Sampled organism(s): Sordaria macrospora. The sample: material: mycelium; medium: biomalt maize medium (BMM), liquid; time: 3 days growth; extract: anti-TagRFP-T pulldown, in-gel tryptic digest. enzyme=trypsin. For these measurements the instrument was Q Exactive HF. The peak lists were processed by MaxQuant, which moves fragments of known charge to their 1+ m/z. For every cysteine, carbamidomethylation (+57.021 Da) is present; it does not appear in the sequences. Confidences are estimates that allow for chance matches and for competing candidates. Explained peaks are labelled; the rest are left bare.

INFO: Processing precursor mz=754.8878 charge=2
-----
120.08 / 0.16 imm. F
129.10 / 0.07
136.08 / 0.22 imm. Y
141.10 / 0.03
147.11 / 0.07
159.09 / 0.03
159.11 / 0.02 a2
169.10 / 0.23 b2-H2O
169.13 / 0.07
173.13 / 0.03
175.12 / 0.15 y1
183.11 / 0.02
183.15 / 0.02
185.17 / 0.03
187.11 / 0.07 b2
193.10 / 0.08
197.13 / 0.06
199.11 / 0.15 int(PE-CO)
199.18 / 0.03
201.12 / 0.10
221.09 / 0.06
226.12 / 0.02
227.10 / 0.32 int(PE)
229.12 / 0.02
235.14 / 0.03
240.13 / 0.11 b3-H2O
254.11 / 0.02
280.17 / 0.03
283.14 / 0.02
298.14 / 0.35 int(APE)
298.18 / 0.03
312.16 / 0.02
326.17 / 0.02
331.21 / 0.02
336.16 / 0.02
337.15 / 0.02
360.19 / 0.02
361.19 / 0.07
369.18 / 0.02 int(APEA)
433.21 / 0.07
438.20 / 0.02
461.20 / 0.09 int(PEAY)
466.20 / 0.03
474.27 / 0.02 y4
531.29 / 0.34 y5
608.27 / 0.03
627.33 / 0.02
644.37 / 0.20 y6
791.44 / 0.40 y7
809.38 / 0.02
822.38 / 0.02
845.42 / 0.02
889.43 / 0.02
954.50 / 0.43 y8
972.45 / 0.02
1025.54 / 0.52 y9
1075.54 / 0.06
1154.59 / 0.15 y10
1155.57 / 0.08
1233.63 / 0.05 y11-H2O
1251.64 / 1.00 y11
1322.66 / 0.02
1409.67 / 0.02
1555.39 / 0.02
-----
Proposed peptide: VSAPEAYFLGLADR (prob. 0.99)
Formula: C69H105N17O21
Precursor mass error: -4.0 ppm
Intensity explained: 76%
Bonds covered: 10 of 13
From protein: Uncharacterized protein (SMACR_05937, A0A8S8ZE80)
Protein positions: 230-243